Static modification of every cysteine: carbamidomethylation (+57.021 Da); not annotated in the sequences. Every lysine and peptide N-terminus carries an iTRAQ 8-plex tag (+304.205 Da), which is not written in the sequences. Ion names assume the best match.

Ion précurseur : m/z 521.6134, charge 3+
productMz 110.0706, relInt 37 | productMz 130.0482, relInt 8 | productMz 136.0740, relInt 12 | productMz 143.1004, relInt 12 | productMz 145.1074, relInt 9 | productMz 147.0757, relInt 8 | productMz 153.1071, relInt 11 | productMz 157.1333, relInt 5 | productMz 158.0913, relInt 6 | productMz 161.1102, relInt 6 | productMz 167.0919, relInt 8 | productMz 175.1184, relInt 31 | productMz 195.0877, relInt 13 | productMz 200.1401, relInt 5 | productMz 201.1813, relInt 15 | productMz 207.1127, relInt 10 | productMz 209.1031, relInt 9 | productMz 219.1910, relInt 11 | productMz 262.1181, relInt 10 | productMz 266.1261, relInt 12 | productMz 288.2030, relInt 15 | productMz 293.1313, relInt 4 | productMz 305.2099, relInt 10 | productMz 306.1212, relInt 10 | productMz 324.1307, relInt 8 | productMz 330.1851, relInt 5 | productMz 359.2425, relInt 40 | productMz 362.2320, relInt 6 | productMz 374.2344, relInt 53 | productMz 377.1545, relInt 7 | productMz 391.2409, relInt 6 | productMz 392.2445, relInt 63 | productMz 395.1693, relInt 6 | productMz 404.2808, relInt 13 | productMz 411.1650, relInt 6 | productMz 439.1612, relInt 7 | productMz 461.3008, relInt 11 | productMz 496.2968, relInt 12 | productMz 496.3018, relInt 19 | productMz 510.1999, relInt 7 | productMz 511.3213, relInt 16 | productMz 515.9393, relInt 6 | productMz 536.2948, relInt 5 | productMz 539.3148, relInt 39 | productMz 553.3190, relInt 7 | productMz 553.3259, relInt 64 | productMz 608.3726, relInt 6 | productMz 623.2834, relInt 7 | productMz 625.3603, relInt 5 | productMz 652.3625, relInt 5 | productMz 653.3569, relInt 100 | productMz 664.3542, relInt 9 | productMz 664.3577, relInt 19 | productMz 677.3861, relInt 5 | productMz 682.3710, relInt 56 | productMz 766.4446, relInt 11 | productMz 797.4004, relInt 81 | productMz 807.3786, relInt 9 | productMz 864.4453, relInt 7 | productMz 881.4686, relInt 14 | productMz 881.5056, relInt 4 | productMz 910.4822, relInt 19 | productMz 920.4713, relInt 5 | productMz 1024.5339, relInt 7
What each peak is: 653.3569: b(3), 797.4004: y(7), 392.2445: b(1), 682.3710: y(6), 359.2425: y(3), 539.3148: b(2), 110.0706: immonium H, 175.1184: y(1), 910.4822: y(8), 511.3213: a(2), 288.2030: y(2), 881.4686: b(5), 195.0877: internal GH, 496.2968: y(4), 266.1261: internal GHA, 766.4446: b(4), 306.1212: internal EGH-H2O, 262.1181: internal FN, 664.3542: y(6)-H2O, 209.1031: internal HA, 324.1307: internal EGH, 167.0919: internal GH-CO, 439.1612: internal DEGH, 1024.5339: y(9), 864.4453: b(5)-NH3, 553.3190: y(5), 395.1693: internal EGHA, 158.0913: y(1)-NH3, 515.9393: parent-NH3+++, 536.2948: y(5)-NH3, 625.3603: a(3)
Matches:
#1 SFNLDEGHALR, probability 0.99
Modified residues: only the fixed ones
Molecular formula: C61[13C]7H107N20[15N]O21
Mass error: +1.8 ppm
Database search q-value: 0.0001
Precursor neutral mass: 1561.818 Da
Order not fixed by the main ion series: none

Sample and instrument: Source species: Arachis hypogaea. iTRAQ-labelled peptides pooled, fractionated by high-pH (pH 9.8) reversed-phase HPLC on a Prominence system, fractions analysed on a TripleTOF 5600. Protease: trypsin. Data were collected on TripleTOF 5600.